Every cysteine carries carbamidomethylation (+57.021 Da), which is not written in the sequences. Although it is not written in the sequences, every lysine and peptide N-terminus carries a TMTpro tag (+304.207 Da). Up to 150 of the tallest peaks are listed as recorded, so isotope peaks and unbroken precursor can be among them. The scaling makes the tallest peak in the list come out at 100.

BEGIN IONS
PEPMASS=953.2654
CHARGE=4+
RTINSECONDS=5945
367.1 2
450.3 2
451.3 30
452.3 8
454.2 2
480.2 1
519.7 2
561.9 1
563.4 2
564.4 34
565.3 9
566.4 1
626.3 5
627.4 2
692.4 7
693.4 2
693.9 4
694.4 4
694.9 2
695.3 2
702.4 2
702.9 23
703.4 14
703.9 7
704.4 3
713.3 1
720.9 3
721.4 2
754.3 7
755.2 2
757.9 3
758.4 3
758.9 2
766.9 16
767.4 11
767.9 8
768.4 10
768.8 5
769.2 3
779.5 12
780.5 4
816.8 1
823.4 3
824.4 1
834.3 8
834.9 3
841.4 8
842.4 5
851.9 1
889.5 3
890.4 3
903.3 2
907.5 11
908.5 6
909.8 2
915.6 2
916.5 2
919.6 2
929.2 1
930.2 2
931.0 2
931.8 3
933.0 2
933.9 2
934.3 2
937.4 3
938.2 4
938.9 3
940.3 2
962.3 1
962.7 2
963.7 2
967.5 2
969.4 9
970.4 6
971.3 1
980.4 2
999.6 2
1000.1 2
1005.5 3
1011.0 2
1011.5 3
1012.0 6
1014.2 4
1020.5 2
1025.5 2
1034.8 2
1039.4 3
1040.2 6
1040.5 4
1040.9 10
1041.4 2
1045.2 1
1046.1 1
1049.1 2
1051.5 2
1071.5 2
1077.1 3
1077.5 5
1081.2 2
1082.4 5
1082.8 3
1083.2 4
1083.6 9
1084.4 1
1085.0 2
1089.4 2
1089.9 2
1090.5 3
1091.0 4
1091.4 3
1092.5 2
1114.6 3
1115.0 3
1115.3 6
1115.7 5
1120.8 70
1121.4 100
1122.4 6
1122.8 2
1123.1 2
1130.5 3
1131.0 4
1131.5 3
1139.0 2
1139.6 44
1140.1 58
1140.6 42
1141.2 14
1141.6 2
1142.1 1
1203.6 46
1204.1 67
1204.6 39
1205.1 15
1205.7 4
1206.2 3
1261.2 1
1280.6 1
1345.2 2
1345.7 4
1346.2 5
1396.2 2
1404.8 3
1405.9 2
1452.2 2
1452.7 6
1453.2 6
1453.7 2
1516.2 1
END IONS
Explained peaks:
| m/z | ion |
|---|---|
| 451.3 | y1 +K |
| 564.4 | y2 +I |
| 692.4 | y3 +Q |
| 779.5 | y4 +S |
| 907.5 | y5 +Q |
| 1404.8 | y10 |
| 702.9 | y10^2+ |
| 766.9 | y11^2+ +Q |
| 1140.1 | b19^2+ |
| 1204.1 | b20^2+ +Q |
| 565.3 | y2 M+1 |
| 693.4 | y3 M+1 |
| 780.5 | y4 M+1 |
| 908.5 | y5 M+1 |
| 1405.9 | y10 M+1 |
Shortlist:
1. FSLESLGISSLQTSEHGTVQPGETIQSQIK [0.98]
Modified residues: only the fixed ones
Molecular formula: C154[13C]14H275N39[15N]4O56
Bonds covered: 7 of 29
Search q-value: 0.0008

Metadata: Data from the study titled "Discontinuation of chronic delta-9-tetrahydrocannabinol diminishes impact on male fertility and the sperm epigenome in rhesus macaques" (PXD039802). The sample derives from Macaca mulatta. Conditions of this sample: run type: fraction series; material: seminal fluid; mixed conditions: pre-THC, moderate THC, heavy THC and post-discontinuation samples plus pooled reference. Proteolytic enzyme: trypsin. The measurements were made on Orbitrap Fusion. Fragment masses are of low resolution, good to about 0.5 m/z.